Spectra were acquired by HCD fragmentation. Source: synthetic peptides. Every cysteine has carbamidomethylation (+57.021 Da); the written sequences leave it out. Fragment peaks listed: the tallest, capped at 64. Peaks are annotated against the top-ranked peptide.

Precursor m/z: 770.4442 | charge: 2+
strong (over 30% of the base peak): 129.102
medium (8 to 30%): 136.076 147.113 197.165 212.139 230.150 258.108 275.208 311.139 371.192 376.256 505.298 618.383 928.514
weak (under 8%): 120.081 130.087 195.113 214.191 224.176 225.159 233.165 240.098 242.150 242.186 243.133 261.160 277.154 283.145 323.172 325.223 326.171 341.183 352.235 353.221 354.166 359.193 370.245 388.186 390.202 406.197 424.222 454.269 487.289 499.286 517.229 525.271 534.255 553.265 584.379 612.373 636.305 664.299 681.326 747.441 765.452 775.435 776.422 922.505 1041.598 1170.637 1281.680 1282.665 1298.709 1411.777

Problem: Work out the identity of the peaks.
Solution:
* 147.11 = y1 +K
* 275.21 = y2 +K
* 376.26 = y3 +T
* 505.30 = y4 +E
* 618.38 = y5 +I
* 765.45 = y6 +F
* 928.51 = y7 +Y
* 1041.60 = y8 +I
* 1170.64 = y9 +E
* 1298.71 = y10 +Q
* 1411.78 = y11 +L
* 242.19 = b2 +KL
* 370.25 = b3 +Q
* 499.29 = b4 +E
* 612.37 = b5 +I
* 775.44 = b6 +Y
* 922.51 = b7 +F
* 129.10 = y1-H2O
* 130.09 = y1-NH3
* 487.29 = y4-H2O
* 747.44 = y6-H2O
* 1281.68 = y10-NH3
* 224.18 = b2-H2O
* 225.16 = b2-NH3
* 352.24 = b3-H2O
* 353.22 = b3-NH3
* 214.19 = a2
* 584.38 = a5
* 341.18 = int ETK-H2O
* 359.19 = int ETK
* 371.19 = int LQE
* 388.19 = int EIY-H2O
* 390.20 = int FIE
* 406.20 = int EIY
* 424.22 = int IYF
* 534.26 = int QEIY
* 553.27 = int EIYF
* 120.08 = immonium F
* 136.08 = immonium Y

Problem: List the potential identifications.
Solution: KLQEIYFIETKK
Estimated probability: 99%

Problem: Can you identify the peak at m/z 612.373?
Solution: m/z 612.373 is labelled b5, which refers to the first 5 residues (KLQEI), charge 1+.

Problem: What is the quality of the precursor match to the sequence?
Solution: theoretical_mz=770.4427; error=+2.0 ppm.

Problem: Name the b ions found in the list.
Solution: b2, b3, b4, b5, b6 and b7.